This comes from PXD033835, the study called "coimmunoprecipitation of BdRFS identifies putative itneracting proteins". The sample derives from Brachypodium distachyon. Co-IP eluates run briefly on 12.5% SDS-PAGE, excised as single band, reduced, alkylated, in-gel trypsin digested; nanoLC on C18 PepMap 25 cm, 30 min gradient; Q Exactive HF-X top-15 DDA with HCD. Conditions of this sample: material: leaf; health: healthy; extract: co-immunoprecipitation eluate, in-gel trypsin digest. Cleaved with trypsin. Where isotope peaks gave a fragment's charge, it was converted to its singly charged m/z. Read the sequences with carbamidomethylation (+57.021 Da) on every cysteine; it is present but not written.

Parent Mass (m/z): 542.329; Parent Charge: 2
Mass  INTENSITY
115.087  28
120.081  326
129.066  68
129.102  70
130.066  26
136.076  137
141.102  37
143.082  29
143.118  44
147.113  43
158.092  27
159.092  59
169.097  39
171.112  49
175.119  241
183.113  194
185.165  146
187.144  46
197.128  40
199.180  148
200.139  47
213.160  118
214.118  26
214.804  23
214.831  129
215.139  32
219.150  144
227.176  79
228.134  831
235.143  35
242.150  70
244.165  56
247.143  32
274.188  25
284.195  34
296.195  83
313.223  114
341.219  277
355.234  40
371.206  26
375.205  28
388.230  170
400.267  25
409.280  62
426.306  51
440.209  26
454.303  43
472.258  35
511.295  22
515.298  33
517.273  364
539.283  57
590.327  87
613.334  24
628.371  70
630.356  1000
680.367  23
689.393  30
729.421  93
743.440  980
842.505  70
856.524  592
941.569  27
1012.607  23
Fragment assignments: [(175.119, "y1 +R"), (274.188, "y2 +V"), (388.230, "y3 +N"), (517.273, "y4 +E"), (630.356, "y5 +L"), (743.440, "y6 +L"), (856.524, "y7 +L"), (129.066, "b2 +GA"), (228.134, "b3 +V"), (341.219, "b4 +L"), (454.303, "b5 +L"), (158.092, "y1-NH3"), (371.206, "y3-NH3"), (613.334, "y5-NH3"), (200.139, "a3"), (313.223, "a4"), (426.306, "a5"), (143.118, "AV-CO internal"), (171.112, "AV internal"), (185.165, "VL-CO internal"), (199.180, "LL-CO internal"), (213.160, "VL internal"), (214.118, "NV internal"), (227.176, "LL internal"), (284.195, "AVL internal")]
Hits:
1) GAVLLLENVR (confidence 99%)
Mods: none
Molecular formula: C48H86N14O14
Backbone bonds with an ion: 8 of 9